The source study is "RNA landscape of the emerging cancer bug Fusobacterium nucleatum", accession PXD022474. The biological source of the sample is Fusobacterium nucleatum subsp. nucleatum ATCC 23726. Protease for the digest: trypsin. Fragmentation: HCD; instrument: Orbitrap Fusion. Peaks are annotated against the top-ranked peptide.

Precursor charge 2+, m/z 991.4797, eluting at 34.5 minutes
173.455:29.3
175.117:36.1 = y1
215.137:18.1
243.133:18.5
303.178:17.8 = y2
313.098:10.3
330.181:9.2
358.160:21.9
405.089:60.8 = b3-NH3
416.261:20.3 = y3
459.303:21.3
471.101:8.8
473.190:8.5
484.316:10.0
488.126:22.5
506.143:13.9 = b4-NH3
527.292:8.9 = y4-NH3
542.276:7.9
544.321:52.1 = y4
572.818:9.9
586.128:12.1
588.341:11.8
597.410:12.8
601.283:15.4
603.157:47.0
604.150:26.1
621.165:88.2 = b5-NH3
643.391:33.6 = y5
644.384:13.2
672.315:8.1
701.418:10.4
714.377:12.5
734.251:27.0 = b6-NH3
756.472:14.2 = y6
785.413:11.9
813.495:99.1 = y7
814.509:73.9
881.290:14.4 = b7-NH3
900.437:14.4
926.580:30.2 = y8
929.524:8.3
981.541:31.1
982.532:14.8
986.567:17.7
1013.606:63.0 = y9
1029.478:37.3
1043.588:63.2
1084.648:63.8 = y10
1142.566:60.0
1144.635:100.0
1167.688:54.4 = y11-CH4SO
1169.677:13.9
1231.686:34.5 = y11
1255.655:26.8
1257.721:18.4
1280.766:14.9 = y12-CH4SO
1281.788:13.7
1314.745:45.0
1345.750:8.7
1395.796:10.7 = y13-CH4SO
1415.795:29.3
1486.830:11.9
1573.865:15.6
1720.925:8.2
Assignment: C(+57.02)NM(+15.99)TDIM(+15.99)ASIGLVQLQR
Match probability: 99%
Modifications: carbamidomethylation on C1, oxidation on M3 and oxidation on M7; Chemical formula: C80H140N24O28S3; Calculated mass: 1980.9431 Da; Error: +0.9 ppm; Cleavages seen: 11 of 16; Protein match: DegT/DnrJ/EryC1/StrS aminotransferase family protein (HMPREF0397_1958, D5RFH3); Species: Fusobacterium nucleatum; Measured neutral mass: 1980.945 Da; Order taken from the database: C1-I6